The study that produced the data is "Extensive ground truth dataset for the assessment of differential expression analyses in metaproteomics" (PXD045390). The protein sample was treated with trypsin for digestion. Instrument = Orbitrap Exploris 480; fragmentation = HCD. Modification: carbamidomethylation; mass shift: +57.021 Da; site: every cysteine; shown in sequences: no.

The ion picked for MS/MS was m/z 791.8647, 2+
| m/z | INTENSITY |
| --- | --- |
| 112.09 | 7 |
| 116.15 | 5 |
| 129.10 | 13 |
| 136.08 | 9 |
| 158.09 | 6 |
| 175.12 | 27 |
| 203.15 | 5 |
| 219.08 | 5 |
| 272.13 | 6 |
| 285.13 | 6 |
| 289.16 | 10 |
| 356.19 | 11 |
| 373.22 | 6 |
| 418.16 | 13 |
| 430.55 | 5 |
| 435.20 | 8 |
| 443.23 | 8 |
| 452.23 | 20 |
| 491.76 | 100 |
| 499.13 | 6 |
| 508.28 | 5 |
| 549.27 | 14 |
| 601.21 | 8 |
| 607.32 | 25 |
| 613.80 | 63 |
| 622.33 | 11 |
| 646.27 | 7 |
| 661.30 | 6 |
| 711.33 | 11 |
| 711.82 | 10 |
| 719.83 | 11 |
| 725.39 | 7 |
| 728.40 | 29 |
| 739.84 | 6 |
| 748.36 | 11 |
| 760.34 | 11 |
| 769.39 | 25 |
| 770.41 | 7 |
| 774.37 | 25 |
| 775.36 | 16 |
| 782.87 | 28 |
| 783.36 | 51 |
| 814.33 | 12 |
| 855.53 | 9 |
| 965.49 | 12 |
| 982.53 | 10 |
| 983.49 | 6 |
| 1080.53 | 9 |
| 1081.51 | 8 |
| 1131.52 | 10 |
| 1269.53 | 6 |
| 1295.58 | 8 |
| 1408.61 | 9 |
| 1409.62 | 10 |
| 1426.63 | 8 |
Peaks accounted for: {"175.12": "y1 +R", "289.16": "y3 +GG", "452.23": "y4 +Y", "622.33": "y6 +GI", "769.39": "y7 +F", "982.53": "y9 +GR", "491.76": "y9^2", "549.27": "y10^2 +D", "613.80": "y11^2 +E", "719.83": "y13^2 +PD", "748.36": "y14^2 +G", "601.21": "b6", "814.33": "b8 +GR", "1131.52": "b11 +FGI", "1408.61": "b14 +YGG", "158.09": "y1-17", "272.13": "y3-17", "435.20": "y4-17", "965.49": "y9-17", "1080.53": "y10-17", "711.33": "y13-17^2", "739.84": "y14-17^2", "782.87": "precursor-18^2", "783.36": "precursor-17^2", "112.09": "imm R-17", "136.08": "imm Y", "1409.62": "b14 iso1"}
Likeliest peptide: SGPDEDGRFGIYGGR
Match probability: 99%
PTMs: none
Formula: C67H99N21O24
Calculated mass: 1581.7172 Da
Share of listed intensity explained: 65%
Bonds covered: 10 of 14
Stretches of unproven order: P3-D4, G7-R8, G10-I11